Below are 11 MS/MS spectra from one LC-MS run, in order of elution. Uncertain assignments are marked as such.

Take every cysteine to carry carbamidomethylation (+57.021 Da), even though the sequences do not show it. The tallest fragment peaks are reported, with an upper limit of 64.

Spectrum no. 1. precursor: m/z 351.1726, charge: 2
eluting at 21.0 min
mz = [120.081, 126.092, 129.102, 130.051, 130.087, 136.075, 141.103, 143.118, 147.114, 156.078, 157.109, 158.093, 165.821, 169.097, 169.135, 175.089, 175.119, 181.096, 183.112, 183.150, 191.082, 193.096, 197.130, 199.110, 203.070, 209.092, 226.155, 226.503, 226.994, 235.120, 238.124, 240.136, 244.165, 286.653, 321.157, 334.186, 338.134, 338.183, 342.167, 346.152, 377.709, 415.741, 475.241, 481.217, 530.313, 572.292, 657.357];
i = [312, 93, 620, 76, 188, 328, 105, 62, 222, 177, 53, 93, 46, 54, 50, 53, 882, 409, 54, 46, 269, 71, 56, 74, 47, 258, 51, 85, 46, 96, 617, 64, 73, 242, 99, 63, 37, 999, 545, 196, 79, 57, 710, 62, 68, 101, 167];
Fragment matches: none made
Proposed peptide: unknown

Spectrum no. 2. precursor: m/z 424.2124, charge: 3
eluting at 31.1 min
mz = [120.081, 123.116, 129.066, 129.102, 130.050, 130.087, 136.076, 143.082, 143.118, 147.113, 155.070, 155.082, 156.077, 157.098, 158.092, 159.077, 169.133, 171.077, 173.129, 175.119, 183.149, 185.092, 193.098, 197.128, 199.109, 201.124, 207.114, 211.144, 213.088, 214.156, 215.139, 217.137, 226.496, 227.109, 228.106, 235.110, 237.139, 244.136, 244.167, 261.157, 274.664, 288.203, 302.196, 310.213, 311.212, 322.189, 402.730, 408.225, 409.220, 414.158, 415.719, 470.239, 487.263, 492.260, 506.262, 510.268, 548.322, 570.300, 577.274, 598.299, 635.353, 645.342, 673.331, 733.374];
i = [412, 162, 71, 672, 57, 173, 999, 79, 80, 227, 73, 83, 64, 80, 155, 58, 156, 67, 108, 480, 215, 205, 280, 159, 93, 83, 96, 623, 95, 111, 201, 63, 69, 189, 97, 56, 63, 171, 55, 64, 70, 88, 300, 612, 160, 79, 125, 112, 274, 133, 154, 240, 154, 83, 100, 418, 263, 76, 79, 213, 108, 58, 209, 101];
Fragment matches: y1 = 175.119; y2 = 322.189; y3 = 409.220; y4 = 510.268; y5 = 673.331; b2 = 244.136; b4 = 470.239; b5 = 598.299; y1-NH3 = 158.092; y4-H2O = 492.260; b4-NH3++ = 227.109; a5 = 570.300; imm. F = 120.081; imm. Y = 136.076
Proposed peptide: SRPEQYTSFR - confident
Modifications: none
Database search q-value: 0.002
Residues the ladder does not order: S1-R2, P3-E4

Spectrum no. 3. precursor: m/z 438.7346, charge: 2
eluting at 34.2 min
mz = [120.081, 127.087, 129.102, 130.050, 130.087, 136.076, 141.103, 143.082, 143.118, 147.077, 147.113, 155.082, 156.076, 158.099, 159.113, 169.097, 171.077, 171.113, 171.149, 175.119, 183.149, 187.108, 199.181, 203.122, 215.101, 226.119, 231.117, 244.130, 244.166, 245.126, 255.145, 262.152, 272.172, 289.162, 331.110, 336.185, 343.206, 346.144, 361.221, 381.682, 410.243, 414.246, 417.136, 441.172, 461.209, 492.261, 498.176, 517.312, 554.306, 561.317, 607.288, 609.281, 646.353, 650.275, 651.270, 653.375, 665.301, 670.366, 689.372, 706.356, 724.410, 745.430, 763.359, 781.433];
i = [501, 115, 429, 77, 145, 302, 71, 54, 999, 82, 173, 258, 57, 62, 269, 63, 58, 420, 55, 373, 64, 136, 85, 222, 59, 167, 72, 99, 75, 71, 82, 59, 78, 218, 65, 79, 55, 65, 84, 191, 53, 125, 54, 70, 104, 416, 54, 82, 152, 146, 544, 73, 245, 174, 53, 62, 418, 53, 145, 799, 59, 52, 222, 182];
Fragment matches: y1 = 175.119; y2 = 262.152; y3 = 361.221; y4 = 492.261; y5 = 607.288; y6 = 706.356; b2 = 171.113; y2-NH3 = 245.126; y3-H2O = 343.206; a2 = 143.118; int. VDM = 346.144
Proposed peptide: AVVDMVSR - confident
Modifications: none
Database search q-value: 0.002
Protein: Multidrug resistance protein (CDR1, A0ABP0DS78)
Residues the ladder does not order: A1-V2

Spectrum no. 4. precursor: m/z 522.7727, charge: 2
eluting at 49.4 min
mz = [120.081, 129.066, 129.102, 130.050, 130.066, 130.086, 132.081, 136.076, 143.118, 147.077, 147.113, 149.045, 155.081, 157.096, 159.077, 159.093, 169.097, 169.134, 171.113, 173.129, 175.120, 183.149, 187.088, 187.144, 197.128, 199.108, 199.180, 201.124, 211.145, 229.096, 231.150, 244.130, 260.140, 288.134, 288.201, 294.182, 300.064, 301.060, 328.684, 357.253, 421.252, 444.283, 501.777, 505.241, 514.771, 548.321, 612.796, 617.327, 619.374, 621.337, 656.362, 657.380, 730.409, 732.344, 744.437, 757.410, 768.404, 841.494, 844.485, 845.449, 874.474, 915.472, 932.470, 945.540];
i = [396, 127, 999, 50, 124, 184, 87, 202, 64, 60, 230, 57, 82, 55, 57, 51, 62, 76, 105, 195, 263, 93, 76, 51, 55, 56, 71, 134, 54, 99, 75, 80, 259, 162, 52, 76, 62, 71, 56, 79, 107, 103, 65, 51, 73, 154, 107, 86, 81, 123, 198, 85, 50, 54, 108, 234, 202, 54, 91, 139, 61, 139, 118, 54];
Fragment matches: y1 = 147.113; y3 = 357.253; y4 = 444.283; y6 = 656.362; y6++ = 328.684; y7 = 757.410; b2 = 288.134; y1-H2O = 129.102; y1-NH3 = 130.086; a2 = 260.140; imm. W = 159.093
Proposed peptide: TWTPDSPIK - likely

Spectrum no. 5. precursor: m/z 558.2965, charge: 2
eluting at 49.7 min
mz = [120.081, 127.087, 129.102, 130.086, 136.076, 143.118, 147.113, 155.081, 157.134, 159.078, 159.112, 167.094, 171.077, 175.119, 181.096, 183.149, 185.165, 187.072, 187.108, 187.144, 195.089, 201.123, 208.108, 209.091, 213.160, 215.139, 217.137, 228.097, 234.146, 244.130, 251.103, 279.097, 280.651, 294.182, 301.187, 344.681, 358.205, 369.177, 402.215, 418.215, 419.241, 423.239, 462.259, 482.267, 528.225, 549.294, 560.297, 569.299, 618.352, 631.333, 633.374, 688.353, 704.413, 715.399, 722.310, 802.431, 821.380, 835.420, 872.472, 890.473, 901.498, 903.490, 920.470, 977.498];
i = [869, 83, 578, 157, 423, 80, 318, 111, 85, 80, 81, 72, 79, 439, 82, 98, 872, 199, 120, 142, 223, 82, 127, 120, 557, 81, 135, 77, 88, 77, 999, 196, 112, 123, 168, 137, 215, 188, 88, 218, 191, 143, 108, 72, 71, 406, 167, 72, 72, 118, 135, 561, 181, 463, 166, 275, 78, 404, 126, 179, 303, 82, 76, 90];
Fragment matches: none made
Proposed peptide: none found

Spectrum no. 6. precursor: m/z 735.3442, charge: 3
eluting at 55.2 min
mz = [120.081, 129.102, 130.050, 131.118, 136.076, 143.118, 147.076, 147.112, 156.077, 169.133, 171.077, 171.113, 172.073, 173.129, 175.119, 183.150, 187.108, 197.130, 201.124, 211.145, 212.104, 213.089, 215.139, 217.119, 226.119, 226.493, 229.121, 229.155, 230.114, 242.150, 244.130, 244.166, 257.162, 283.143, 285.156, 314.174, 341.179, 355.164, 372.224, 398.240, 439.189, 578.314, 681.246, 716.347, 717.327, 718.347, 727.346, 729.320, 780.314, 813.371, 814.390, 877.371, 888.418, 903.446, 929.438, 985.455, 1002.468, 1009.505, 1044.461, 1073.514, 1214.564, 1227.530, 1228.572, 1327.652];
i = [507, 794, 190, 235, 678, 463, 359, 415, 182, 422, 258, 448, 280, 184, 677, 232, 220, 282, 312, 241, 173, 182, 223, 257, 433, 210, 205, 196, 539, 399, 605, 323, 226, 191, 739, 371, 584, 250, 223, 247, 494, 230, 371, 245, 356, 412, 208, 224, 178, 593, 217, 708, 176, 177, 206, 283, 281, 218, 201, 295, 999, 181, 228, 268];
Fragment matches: y1 = 175.119; y5 = 681.246; y6 = 780.314; y7 = 877.371; y7++ = 439.189; b2 = 171.113; b12 = 1214.564; b13 = 1327.652; y7-CH4SO = 813.371; y19-NH3++ = 1044.461; b4-H2O = 355.164; a2 = 143.118
Proposed peptide: VADSIVGRDDADLPVDEM[Oxidation]DR - probable
Modifications: oxidation on M18
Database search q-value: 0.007
Protein: Histone acetyltransferase type B subunit 2 (HAT2, A0ABP0APU8)
Residues the ladder does not order: V1-A2, D3-D12, D16-D19

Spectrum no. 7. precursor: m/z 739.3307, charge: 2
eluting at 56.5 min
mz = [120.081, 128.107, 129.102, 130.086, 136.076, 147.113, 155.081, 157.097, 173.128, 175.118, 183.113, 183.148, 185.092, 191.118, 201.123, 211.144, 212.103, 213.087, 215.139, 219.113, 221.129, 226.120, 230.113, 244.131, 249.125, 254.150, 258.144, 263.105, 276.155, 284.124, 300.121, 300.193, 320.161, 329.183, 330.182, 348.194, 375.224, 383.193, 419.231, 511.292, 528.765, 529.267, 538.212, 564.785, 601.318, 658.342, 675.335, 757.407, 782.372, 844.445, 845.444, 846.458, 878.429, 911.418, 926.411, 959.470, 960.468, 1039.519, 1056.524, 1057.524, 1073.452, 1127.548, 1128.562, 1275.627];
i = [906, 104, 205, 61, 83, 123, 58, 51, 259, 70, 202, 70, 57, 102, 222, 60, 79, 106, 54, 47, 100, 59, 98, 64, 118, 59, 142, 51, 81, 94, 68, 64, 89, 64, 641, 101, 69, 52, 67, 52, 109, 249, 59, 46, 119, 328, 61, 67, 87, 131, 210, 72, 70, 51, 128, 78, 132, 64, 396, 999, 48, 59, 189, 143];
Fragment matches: y1 = 147.113; y2 = 276.155; y3 = 375.224; y8 = 926.411; y9 = 1073.452; b3 = 258.144; y1-H2O = 129.102; y1-NH3 = 130.086; imm. F = 120.081; imm. Y = 136.076
Proposed peptide: SGIFM[Oxidation]GSYDEVEK - probable
Modifications: oxidation on M5
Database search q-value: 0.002
Residues the ladder does not order: S1-I3, G6-E10

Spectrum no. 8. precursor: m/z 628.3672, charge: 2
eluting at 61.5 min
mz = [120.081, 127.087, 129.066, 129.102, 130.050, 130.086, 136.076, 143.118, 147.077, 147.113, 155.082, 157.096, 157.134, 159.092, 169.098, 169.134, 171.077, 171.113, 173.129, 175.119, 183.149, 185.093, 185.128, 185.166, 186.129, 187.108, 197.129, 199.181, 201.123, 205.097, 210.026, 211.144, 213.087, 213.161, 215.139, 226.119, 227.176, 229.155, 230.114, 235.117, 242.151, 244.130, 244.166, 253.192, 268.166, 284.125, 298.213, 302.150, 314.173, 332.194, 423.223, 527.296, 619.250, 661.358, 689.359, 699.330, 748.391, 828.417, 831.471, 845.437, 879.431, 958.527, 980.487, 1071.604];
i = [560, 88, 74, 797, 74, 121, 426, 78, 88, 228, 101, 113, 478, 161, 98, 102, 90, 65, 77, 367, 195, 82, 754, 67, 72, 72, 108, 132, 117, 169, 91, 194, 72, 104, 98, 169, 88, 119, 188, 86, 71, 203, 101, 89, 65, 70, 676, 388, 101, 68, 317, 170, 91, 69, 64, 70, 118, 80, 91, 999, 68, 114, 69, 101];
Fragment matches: y1 = 147.113; y3 = 332.194; y6 = 661.358; y7 = 748.391; y8 = 845.437; y8++ = 423.223; y9 = 958.527; y10 = 1071.604; b2 = 185.128; b3 = 298.213; y1-H2O = 129.102; y1-NH3 = 130.086; y2-NH3 = 201.123; y8-NH3 = 828.417; y10-H2O++ = 527.296; a2 = 157.134
Proposed peptide: AILLPSESLNAK - confident
Modifications: none
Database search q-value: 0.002
Protein: Potassium transport protein (TRK1, A0ABP0E2H0)
Residues the ladder does not order: A1-I2, E7-L9, N10-A11

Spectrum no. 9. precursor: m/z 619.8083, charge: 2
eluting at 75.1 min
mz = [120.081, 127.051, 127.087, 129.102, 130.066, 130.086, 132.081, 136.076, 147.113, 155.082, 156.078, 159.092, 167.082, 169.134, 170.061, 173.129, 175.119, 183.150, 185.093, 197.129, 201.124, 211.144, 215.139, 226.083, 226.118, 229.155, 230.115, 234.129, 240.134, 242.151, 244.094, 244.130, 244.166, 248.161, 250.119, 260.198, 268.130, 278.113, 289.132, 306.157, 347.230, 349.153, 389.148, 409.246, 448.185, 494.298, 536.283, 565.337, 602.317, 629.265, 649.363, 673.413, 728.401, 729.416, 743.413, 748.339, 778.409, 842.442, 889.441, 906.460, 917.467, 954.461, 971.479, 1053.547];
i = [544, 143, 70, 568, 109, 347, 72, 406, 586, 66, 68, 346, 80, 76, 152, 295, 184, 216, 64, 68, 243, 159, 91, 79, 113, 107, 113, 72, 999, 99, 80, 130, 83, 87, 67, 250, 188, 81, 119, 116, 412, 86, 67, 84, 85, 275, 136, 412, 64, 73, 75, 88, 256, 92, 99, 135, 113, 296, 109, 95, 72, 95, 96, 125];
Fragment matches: none made
Proposed peptide: not identified

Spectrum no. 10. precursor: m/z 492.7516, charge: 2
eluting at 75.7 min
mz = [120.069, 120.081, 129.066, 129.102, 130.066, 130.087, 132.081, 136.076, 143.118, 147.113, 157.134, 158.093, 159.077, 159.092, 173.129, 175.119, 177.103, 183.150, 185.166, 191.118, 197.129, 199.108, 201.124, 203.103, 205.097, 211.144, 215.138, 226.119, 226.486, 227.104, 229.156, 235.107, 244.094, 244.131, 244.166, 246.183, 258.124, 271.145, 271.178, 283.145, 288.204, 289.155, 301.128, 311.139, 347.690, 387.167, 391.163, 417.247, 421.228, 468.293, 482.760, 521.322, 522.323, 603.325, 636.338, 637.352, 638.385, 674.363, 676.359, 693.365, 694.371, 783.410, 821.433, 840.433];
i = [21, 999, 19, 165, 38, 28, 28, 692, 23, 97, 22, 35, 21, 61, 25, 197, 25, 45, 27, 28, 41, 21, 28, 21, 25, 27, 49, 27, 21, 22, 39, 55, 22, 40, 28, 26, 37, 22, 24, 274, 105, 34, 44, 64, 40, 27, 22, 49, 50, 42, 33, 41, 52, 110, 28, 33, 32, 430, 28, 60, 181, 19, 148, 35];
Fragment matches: y1 = 175.119; y2 = 288.204; y3 = 417.247; y4 = 603.325; y5 = 674.363; y6 = 821.433; b2 = 311.139; y1-NH3 = 158.093; y2-NH3 = 271.178; a2 = 283.145; int. AW = 258.124; int. AWE = 387.167; imm. F = 120.081; imm. Y = 136.076; imm. W = 159.092
Proposed peptide: YFAWELR - probable
Modifications: none
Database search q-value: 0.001
Residues the ladder does not order: none

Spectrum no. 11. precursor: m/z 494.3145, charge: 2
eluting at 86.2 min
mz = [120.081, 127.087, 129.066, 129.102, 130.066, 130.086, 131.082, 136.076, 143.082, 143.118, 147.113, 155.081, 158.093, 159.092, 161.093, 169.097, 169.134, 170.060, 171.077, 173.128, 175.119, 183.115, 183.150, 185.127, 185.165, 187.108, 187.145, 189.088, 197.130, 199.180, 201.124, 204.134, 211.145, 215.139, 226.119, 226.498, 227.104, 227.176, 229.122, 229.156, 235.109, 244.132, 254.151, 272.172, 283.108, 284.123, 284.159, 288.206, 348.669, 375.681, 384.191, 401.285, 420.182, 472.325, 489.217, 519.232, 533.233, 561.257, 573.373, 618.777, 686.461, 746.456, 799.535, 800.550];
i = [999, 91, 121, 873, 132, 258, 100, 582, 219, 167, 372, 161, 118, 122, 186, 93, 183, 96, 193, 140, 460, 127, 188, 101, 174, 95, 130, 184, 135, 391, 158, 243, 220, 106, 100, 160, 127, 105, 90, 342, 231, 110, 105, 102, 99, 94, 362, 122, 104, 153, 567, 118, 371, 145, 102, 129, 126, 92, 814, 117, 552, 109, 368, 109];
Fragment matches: y1 = 175.119; y2 = 288.206; y3 = 401.285; y4 = 472.325; y5 = 573.373; y6 = 686.461; y7 = 799.535; b2 = 189.088; y1-NH3 = 158.093; b2-H2O = 171.077; b3-H2O = 284.159; a2 = 161.093
Proposed peptide: STLITALLR - confident
Modifications: none
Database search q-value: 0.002
Protein: ABC transporter (SEUCBS140593_002245, A0ABP0B534)
Residues the ladder does not order: S1-T2

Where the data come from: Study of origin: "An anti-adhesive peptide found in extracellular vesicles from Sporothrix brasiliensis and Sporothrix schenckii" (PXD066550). The sample was sourced from Sporothrix sp. Cleaved with trypsin. Spectra were recorded on Orbitrap Exploris 480 using HCD fragmentation.